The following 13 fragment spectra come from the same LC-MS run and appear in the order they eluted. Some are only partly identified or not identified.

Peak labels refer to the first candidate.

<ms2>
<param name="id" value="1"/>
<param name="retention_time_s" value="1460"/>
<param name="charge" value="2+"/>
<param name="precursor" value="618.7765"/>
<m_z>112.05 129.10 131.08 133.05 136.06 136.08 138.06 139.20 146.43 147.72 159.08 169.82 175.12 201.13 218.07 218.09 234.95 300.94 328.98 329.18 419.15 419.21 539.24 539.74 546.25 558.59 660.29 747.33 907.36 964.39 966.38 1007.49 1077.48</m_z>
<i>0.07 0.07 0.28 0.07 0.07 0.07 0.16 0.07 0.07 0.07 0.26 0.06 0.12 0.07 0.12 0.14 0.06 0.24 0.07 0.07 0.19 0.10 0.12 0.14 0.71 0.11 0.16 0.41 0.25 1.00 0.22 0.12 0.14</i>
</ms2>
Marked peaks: [(175.12, "y1 +R"), (546.25, "y4 +PNC(cam)"), (660.29, "y5 +N"), (747.33, "y6 +S"), (907.36, "y7 +C(cam)"), (964.39, "y8 +G"), (1077.48, "y9 +I"), (539.24, "y9++"), (159.08, "b2 +SA"), (329.18, "b4 +IG"), (131.08, "a2"), (133.05, "immonium C(cam)")]
Matches: {"SAIGC(cam)SNPNC(cam)R at M+1": 0.99}
Neutral mass: 1235.538 Da (M+1 peak)

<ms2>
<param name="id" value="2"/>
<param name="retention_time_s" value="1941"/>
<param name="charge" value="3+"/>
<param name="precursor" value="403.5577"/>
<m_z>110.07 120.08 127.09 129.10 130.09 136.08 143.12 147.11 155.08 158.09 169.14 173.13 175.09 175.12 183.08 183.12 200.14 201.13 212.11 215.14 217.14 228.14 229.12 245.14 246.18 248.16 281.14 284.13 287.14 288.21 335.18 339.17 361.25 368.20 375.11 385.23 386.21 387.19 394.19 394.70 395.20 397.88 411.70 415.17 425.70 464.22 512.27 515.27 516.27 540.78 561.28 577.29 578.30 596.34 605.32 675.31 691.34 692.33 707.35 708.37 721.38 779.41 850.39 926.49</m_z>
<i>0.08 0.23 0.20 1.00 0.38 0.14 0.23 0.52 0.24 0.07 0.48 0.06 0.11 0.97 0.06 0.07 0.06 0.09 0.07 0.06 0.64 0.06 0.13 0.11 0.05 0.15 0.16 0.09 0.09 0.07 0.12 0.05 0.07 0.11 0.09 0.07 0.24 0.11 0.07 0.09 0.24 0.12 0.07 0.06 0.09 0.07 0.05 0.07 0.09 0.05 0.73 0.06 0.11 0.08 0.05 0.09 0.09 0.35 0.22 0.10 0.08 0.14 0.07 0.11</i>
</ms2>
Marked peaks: [(147.11, "y1 +K"), (246.18, "y2 +V"), (708.37, "y6"), (779.41, "y7 +A"), (926.49, "y8 +F"), (512.27, "y9++ +P"), (540.78, "y10++ +G"), (850.39, "b8"), (425.70, "b8++"), (129.10, "y1-H2O"), (130.09, "y1-NH3"), (397.88, "precursor-NH3+++"), (110.07, "immonium H"), (120.08, "immonium F")]
Matches: {"KGPFAD(-h2o)DHLVK": 0.50, "KGPFADD(-h2o)HLVK": 0.35}
Neutral mass: 1207.651 Da

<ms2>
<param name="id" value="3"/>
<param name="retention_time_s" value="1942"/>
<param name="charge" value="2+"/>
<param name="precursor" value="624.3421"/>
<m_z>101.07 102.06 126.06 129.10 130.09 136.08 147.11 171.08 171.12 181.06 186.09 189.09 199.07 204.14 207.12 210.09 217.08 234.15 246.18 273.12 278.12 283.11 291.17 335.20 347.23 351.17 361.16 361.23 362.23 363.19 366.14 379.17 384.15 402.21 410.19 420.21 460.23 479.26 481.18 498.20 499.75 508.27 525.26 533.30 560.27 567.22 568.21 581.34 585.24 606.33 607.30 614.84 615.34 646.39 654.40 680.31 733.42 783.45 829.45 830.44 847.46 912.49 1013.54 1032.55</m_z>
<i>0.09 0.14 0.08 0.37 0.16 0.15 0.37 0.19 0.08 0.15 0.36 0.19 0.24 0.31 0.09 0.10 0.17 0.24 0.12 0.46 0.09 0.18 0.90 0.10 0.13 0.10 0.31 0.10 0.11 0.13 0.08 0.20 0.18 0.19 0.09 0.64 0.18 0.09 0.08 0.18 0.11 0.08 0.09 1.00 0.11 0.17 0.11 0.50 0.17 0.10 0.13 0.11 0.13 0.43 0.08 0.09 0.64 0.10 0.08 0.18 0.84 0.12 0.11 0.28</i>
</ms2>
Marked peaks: [(147.11, "y1 +K"), (234.15, "y2 +S"), (335.20, "y3 +T"), (654.40, "b6"), (783.45, "b7 +E"), (912.49, "b8 +E"), (1013.54, "b9 +T"), (129.10, "y1-H2O"), (130.09, "y1-NH3"), (614.84, "precursor-H2O++"), (615.34, "precursor-NH3++"), (102.06, "immonium E")]
Matches: {"RVDIAVEETSK at M+1": 0.70}
Neutral mass: 1246.670 Da (M+1 peak)

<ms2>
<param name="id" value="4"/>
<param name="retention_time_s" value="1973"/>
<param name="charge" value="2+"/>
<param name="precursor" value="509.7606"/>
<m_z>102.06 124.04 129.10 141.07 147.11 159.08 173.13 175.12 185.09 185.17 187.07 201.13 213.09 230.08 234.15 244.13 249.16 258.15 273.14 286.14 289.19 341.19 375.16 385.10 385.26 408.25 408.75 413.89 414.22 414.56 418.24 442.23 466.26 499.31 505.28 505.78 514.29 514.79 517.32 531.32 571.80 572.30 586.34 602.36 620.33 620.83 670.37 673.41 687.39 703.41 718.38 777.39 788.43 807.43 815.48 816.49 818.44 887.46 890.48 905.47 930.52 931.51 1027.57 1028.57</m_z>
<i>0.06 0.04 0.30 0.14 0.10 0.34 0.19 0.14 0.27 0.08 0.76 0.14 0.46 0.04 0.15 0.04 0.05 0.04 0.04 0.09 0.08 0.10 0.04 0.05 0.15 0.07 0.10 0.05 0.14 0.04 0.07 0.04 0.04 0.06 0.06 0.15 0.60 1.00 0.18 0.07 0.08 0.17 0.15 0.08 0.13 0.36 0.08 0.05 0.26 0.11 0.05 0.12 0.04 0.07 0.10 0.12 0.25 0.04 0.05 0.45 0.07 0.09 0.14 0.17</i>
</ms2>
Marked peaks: [(175.12, "y1 +R"), (517.32, "y5"), (673.41, "y7 +GV"), (788.43, "y8 +D"), (230.08, "b2 +DN"), (499.31, "y5-H2O"), (385.10, "b4-NH3")]
Matches: {"DNDGVGTLAR at M+1": 0.65}
Neutral mass: 1017.507 Da (M+1 peak)

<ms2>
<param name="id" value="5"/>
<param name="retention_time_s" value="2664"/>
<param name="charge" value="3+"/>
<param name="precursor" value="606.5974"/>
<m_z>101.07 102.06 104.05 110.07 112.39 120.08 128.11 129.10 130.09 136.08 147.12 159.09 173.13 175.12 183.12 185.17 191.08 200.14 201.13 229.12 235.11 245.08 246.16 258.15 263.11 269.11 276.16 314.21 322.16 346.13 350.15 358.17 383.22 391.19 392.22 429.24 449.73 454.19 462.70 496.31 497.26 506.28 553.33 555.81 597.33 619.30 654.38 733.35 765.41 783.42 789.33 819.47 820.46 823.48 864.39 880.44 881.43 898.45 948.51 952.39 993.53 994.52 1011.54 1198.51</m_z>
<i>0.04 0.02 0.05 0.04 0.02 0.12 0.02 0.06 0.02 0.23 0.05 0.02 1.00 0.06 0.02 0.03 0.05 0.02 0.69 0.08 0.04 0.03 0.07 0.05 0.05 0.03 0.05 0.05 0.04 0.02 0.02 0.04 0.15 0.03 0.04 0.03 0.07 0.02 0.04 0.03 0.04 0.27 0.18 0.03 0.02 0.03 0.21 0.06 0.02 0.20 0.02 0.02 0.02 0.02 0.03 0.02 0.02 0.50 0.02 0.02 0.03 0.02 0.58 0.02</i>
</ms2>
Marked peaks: [(147.12, "y1 +K"), (276.16, "y2 +E"), (391.19, "y3 +D"), (619.30, "y5 +ID"), (733.35, "y6 +N"), (864.39, "y7 +M"), (350.15, "b2 +YW"), (789.33, "b6"), (952.39, "b7 +Y"), (129.10, "y1-H2O"), (130.09, "y1-NH3"), (258.15, "y2-H2O"), (322.16, "a2"), (102.06, "immonium E"), (104.05, "immonium M"), (110.07, "immonium H"), (136.08, "immonium Y"), (159.09, "immonium W")]
Matches: {"YWMHNGYMNIDDEK at M+2": 0.90}
Neutral mass: 1816.770 Da (M+2 peak)

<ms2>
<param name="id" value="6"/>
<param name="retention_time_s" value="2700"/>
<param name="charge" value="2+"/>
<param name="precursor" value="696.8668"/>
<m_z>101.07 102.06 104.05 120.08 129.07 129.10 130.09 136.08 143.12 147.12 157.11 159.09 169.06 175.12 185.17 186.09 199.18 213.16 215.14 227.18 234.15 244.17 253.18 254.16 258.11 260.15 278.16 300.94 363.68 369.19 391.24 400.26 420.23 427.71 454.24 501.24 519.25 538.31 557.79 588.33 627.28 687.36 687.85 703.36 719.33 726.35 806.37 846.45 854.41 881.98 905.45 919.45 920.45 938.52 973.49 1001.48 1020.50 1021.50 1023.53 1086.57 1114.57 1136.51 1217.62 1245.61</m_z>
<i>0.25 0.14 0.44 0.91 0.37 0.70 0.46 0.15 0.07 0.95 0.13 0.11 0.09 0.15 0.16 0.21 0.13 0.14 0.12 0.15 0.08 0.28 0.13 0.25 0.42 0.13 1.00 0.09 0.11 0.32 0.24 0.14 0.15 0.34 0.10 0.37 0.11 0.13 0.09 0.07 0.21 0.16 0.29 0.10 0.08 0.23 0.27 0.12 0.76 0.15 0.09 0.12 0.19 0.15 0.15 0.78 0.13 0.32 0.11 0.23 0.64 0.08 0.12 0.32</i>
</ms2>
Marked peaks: [(147.12, "y1 +K"), (278.16, "y2 +M"), (391.24, "y3 +L"), (538.31, "y4 +F"), (1023.53, "y8"), (254.16, "b2 +RP"), (369.19, "b3 +D"), (627.28, "b5 +EE"), (726.35, "b6 +V"), (363.68, "b6++"), (854.41, "b7 +Q"), (427.71, "b7++"), (1001.48, "b8 +F"), (501.24, "b8++"), (1114.57, "b9 +L"), (557.79, "b9++"), (1245.61, "b10 +M"), (129.10, "y1-H2O"), (130.09, "y1-NH3"), (260.15, "y2-H2O"), (973.49, "a8"), (1086.57, "a9"), (1217.62, "a10"), (687.36, "precursor-H2O++"), (687.85, "precursor-NH3++"), (101.07, "immonium Q"), (102.06, "immonium E"), (104.05, "immonium M"), (120.08, "immonium F")]
Matches: {"RPDEEVQFLMK at M+1": 0.99}
Neutral mass: 1391.719 Da (M+1 peak)

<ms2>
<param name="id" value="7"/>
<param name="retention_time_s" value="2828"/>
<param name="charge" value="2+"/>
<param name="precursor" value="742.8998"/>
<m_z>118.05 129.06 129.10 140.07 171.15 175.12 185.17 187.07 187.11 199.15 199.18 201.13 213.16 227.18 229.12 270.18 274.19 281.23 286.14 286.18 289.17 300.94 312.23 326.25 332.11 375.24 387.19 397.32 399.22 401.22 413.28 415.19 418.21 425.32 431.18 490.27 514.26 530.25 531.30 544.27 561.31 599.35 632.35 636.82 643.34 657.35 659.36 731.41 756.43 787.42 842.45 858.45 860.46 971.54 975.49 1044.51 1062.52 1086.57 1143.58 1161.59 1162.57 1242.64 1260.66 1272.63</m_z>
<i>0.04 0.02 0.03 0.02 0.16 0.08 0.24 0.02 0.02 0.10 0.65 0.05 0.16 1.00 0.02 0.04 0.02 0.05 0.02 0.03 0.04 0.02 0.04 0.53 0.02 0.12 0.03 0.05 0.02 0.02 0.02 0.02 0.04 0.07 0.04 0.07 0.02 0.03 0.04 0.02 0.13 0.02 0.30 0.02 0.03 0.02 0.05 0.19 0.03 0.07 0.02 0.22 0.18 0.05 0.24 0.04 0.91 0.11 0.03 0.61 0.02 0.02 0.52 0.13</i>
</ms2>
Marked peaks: [(175.12, "y1 +R"), (289.17, "y2 +N"), (418.21, "y3 +E"), (531.30, "y4 +L"), (659.36, "y5 +Q"), (787.42, "y6 +Q"), (858.45, "y7 +A"), (971.54, "y8 +I"), (1086.57, "y9 +N(deam)"), (1272.63, "y11 +GE"), (636.82, "y11++"), (213.16, "b2 +LV"), (270.18, "b3 +G"), (514.26, "b5 +EN(deam)"), (185.17, "a2")]
Matches: {"LVGEN(deam)IAQQLENR": 0.99}
Neutral mass: 1483.785 Da

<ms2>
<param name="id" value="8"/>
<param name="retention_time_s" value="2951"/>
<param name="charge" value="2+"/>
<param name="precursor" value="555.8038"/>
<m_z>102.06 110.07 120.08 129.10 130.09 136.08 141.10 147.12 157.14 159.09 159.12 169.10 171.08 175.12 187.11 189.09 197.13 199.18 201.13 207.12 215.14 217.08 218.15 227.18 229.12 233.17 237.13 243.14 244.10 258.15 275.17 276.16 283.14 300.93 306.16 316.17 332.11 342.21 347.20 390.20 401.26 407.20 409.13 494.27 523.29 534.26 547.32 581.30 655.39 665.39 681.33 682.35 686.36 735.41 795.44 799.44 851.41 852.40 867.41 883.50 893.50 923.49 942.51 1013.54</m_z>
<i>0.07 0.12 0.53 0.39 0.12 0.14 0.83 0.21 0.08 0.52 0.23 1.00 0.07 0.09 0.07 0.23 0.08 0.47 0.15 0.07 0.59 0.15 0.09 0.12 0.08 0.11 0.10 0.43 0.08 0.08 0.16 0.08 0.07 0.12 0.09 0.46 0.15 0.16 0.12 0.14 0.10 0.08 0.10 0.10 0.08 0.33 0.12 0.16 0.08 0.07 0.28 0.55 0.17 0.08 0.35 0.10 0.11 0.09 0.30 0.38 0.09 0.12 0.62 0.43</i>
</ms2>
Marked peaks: [(147.12, "y1 +K"), (276.16, "y2 +E"), (347.20, "y3 +A"), (494.27, "y4 +F"), (581.30, "y5 +S"), (682.35, "y6 +T"), (795.44, "y7 +I"), (942.51, "y8 +F"), (1013.54, "y9 +A"), (169.10, "b2 +PA"), (316.17, "b3 +F"), (129.10, "y1-H2O"), (130.09, "y1-NH3"), (258.15, "y2-H2O"), (141.10, "a2"), (171.08, "internal TS-H2O"), (189.09, "internal TS"), (197.13, "internal IT-H2O"), (215.14, "internal IT"), (407.20, "internal TSFA"), (102.06, "immonium E"), (120.08, "immonium F")]
Matches: {"PAFITSFAEK": 0.99}
Neutral mass: 1109.593 Da
Specificity: one end was not made by the enzyme

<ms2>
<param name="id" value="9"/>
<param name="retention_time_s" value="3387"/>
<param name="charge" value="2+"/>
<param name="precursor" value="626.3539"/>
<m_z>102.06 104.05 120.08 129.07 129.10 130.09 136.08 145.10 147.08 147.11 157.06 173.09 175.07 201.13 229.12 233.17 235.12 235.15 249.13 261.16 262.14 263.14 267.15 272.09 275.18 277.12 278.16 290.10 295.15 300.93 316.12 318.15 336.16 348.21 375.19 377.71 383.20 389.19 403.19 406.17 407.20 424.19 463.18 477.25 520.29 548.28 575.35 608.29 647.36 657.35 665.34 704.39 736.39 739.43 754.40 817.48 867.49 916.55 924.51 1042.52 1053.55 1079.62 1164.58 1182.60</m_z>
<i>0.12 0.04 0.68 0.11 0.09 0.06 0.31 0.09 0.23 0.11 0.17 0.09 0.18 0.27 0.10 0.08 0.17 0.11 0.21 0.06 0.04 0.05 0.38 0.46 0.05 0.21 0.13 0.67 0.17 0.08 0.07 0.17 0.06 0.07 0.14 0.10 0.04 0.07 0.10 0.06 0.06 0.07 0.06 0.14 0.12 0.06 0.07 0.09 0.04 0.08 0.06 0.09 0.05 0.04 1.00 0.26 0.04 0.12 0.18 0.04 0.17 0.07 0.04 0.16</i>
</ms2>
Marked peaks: [(147.11, "y1 +K"), (262.14, "y2 +D"), (575.35, "y5 +SIL"), (704.39, "y6 +E"), (817.48, "y7 +L"), (916.55, "y8 +V"), (1079.62, "y9 +Y"), (173.09, "b2 +AT"), (336.16, "b3 +Y"), (129.10, "y1-H2O"), (130.09, "y1-NH3"), (318.15, "b3-H2O"), (145.10, "a2"), (102.06, "immonium E"), (136.08, "immonium Y")]
Matches: {"ATYVLESILDK": 0.98}
Neutral mass: 1250.693 Da
Specificity: one end was not made by the enzyme

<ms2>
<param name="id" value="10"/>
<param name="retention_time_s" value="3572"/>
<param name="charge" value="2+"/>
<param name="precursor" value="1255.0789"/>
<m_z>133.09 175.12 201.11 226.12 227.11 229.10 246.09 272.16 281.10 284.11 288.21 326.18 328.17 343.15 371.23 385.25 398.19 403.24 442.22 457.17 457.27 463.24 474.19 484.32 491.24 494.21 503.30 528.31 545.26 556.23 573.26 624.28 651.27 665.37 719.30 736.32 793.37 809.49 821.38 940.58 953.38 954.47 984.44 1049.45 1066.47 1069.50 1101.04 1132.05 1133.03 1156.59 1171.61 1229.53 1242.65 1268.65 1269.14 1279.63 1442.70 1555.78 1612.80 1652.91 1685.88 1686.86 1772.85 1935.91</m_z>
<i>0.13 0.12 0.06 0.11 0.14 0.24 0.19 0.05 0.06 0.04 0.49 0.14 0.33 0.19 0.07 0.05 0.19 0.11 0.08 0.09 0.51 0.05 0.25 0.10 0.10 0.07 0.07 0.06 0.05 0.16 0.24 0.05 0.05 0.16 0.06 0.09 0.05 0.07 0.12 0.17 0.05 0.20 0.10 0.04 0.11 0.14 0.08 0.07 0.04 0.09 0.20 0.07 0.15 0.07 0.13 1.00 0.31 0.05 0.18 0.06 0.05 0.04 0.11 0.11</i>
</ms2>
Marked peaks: [(175.12, "y1 +R"), (288.21, "y2 +L"), (403.24, "y3 +D"), (665.37, "y5 +YV"), (954.47, "y8 +SSD"), (1069.50, "y9 +D"), (1279.63, "y11 +PI"), (1442.70, "y12 +Y"), (1555.78, "y13 +L"), (1612.80, "y14 +G"), (1772.85, "y15 +C(cam)"), (1935.91, "y16 +Y"), (246.09, "b2 +MN"), (343.15, "b3 +P"), (474.19, "b4 +M"), (573.26, "b5 +V"), (736.32, "b6 +Y"), (953.38, "b8 +C(cam)G"), (1066.47, "b9 +L"), (1229.53, "b10 +Y"), (457.17, "b4-NH3"), (556.23, "b5-NH3"), (719.30, "b6-NH3"), (545.26, "a5"), (201.11, "internal PM-CO"), (229.10, "internal PM"), (326.18, "internal PID"), (328.17, "internal PMV"), (442.22, "internal NPMV"), (491.24, "internal PMVY"), (494.21, "internal YC(cam)GL"), (651.27, "internal PMVYC(cam)")]
Matches: {"MNPMVYC(cam)GLYPIDSSDYVDLR at M+1": 0.98}
Neutral mass: 2508.143 Da (M+1 peak)

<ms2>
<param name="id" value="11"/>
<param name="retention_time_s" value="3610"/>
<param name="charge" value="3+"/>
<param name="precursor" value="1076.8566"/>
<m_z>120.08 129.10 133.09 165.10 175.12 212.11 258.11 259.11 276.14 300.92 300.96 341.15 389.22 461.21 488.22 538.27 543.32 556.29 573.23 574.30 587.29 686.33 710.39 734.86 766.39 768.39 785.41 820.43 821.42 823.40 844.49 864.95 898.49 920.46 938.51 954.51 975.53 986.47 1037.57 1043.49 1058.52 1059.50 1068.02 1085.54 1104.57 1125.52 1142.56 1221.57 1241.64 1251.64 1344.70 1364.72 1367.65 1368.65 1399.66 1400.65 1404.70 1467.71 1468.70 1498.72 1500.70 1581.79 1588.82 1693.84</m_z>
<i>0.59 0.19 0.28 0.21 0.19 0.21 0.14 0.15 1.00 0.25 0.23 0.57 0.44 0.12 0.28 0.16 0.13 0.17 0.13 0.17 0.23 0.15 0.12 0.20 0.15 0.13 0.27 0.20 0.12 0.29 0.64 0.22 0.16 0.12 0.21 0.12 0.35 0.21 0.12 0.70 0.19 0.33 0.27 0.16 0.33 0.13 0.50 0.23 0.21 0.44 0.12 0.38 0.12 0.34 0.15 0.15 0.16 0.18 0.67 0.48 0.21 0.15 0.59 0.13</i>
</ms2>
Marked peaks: [(175.12, "y1 +R"), (538.27, "y4 +YAE"), (766.39, "y6 +LD"), (823.40, "y7 +G"), (986.47, "y8 +Y"), (1043.49, "y9 +G"), (1142.56, "y10 +V"), (1241.64, "y11 +V"), (1400.65, "y24++"), (1399.66, "b12"), (1498.72, "b13 +V"), (1125.52, "y10-NH3"), (686.33, "y12-NH3++"), (1500.70, "y13-NH3"), (341.15, "internal PNE"), (488.22, "internal PNEF"), (587.29, "internal PNEFV"), (120.08, "immonium F")]
Matches: {"VVDIEVDHAC(cam)FNVPNEFVVGYGLDYAER at M+2": 0.60, "VVDIEVDHAC(cam)FNVPN(deam)EFVVGYGLDYAER at M+1": 0.30}
Neutral mass: 3227.548 Da (M+2 peak)

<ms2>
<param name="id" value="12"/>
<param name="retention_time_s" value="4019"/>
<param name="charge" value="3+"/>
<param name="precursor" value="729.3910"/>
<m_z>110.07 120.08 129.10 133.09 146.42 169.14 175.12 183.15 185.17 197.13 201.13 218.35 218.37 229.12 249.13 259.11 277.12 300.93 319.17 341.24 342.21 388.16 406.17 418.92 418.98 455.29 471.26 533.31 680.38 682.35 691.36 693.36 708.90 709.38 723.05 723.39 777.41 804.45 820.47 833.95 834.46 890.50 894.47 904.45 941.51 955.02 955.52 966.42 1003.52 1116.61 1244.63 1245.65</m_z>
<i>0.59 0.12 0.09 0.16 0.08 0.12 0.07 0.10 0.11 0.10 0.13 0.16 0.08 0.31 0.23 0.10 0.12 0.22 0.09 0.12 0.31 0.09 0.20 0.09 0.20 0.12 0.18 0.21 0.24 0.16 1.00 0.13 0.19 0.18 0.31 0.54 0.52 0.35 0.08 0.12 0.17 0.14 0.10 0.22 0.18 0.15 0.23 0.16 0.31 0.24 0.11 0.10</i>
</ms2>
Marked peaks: [(175.12, "y1 +R"), (691.36, "y6"), (804.45, "y7 +I"), (941.51, "y8 +H"), (471.26, "y8++"), (777.41, "y13++"), (833.95, "y14++ +L"), (890.50, "y15++ +L"), (955.02, "y16++ +E"), (277.12, "b2 +EF"), (406.17, "b3 +E"), (1244.63, "b10"), (259.11, "b2-H2O"), (388.16, "b3-H2O"), (682.35, "b11-H2O++"), (249.13, "a2"), (723.05, "precursor-H2O+++"), (110.07, "immonium H"), (120.08, "immonium F"), (834.46, "y14++ isotope"), (955.52, "y16++ isotope")]
Matches: {"EFELLHYLAQHIGQVMTR at M+1": 0.90}
Neutral mass: 2185.151 Da (M+1 peak)

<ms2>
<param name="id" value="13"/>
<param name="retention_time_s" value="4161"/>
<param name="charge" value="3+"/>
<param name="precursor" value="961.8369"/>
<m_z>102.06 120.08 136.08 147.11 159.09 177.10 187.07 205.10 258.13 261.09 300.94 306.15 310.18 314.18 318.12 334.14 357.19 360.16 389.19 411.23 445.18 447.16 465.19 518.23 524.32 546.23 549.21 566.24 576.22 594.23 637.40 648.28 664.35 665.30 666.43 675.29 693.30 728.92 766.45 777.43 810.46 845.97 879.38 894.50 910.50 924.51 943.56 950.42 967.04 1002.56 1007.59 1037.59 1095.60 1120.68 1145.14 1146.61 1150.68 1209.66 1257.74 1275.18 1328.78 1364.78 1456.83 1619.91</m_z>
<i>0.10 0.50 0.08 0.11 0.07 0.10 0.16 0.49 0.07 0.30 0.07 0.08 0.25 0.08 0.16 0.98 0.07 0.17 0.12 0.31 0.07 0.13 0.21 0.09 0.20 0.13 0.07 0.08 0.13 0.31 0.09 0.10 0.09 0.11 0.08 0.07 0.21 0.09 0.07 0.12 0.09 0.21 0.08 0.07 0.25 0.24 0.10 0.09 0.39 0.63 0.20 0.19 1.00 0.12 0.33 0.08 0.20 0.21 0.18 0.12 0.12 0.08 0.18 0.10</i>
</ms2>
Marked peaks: [(147.11, "y1 +K"), (310.18, "y2 +Y"), (411.23, "y3 +T"), (524.32, "y4 +L"), (637.40, "y5 +I"), (766.45, "y6 +E"), (894.50, "y7 +Q"), (1007.59, "y8 +L"), (1120.68, "y9 +I"), (1257.74, "y10 +H"), (1328.78, "y11 +A"), (1456.83, "y13 +GA"), (728.92, "y13++"), (1619.91, "y14 +Y"), (810.46, "y14++"), (845.97, "y15++ +A"), (910.50, "y16++ +E"), (967.04, "y17++ +L"), (1002.56, "y18++ +A"), (1095.60, "y19++ +W"), (1145.14, "y20++ +V"), (1209.66, "y21++ +E"), (1275.18, "y22++ +M"), (205.10, "b2 +FG"), (334.14, "b3 +E"), (465.19, "b4 +M"), (594.23, "b5 +E"), (693.30, "b6 +V"), (879.38, "b7 +W"), (950.42, "b8 +A"), (576.22, "b5-H2O"), (675.29, "b6-H2O"), (177.10, "a2"), (306.15, "a3"), (566.24, "a5"), (187.07, "internal GE"), (258.13, "internal WA"), (261.09, "internal EM"), (314.18, "internal ALE"), (318.12, "internal GEM"), (357.19, "internal VWA"), (360.16, "internal MEV"), (447.16, "internal GEME"), (102.06, "immonium E"), (120.08, "immonium F"), (136.08, "immonium Y"), (159.09, "immonium W")]
Matches: {"FGEMEVWALEAYGAAHILQEILTYK at M+1": 0.99}
Neutral mass: 2882.489 Da (M+1 peak)

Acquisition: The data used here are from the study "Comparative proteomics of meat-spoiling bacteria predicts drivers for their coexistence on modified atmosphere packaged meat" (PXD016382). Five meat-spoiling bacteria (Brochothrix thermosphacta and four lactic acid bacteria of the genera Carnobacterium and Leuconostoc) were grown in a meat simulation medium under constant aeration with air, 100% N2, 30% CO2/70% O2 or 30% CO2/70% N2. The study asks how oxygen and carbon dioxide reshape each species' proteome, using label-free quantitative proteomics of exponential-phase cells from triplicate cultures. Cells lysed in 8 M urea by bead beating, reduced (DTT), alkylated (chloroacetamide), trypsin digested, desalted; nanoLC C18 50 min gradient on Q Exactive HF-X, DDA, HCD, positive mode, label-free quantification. The sample was digested using trypsin. Tandem mass spectra were obtained on Q Exactive HF-X by means of HCD fragmentation.